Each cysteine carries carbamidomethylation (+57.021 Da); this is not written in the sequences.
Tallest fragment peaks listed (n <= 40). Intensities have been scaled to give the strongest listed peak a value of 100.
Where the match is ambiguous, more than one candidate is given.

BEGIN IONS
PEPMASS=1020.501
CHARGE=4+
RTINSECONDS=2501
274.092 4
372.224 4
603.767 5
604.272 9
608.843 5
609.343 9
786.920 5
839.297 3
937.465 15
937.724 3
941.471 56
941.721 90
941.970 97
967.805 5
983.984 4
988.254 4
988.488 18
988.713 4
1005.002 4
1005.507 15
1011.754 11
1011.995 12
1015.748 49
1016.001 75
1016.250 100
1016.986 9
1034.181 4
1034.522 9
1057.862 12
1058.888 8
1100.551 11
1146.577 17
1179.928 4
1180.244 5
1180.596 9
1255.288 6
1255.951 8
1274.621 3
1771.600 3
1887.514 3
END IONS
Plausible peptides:
#1 EWPQTHQASISYTGPTERPPNEPEETPVQRPSLYR at M+1 55%
#2 other 45%
Measured neutral mass: 4077.975 Da (M+1 peak)
Ions assigned: 608.843 (y10^2); 609.343 (y10^2+i); 941.471 (y33^4); 941.721 (y33^4+i); 941.970 (y33^4+2i); 1005.002 (y17^2); 1005.507 (y17^2+i); 1015.748 (precursor-18^4); 1016.001 (precursor-17^4); 1016.250 (precursor-17^4+i); 1034.181 (y27^3); 1034.522 (y27^3+i); 1057.862 (y28^3); 1100.551 (y29^3); 1179.928 (y31^3)

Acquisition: The biological material was derived from Homo sapiens. The digest was prepared with trypsin. Fragmented using HCD.